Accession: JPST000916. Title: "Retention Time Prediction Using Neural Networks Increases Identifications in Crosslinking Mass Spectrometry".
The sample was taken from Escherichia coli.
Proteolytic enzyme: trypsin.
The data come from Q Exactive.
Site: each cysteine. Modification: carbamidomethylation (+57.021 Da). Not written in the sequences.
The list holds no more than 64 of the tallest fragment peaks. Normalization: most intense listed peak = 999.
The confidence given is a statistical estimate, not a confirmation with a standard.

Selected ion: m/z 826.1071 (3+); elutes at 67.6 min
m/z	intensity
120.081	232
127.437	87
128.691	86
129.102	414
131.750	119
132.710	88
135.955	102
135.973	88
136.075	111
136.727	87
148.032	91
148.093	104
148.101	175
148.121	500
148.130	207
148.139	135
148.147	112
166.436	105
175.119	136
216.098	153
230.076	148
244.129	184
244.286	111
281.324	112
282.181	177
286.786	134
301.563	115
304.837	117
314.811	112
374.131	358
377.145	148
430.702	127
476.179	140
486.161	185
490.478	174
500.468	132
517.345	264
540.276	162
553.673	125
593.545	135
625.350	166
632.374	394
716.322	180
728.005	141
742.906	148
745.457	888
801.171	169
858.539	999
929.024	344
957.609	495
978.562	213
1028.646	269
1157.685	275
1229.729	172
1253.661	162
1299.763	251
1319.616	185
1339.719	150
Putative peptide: GSNDFVTNVDKAAEAVIIDTIRK
ID confidence: near certain
Chemical formula: C107H178N30O37 | Theoretical neutral mass: 2475.2969 Da | Precursor mass error: +1.0 ppm | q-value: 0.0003 | Protein: Nus factor SuhB (suhB, P0ADG6) | Protein positions: 35-57 | Organism: Escherichia coli | Residues the ladder does not order: G1-D4, T7-K11, T20-K23
Matched peaks: 120.08 (imm(F)), 129.10 (y_1-H2O), 216.10 (internal TN), 230.08 (internal ND), 244.13 (internal DK), 374.13 (b_4), 377.15 (internal NDF), 517.35 (y_4), 632.37 (y_5), 716.32 (b_14-NH3++), 745.46 (y_6), 858.54 (y_7), 929.02 (y_17++), 957.61 (y_8), 978.56 (y_18++), 1028.65 (y_9), 1157.69 (y_10), 1299.76 (y_12), 1319.62 (b_13)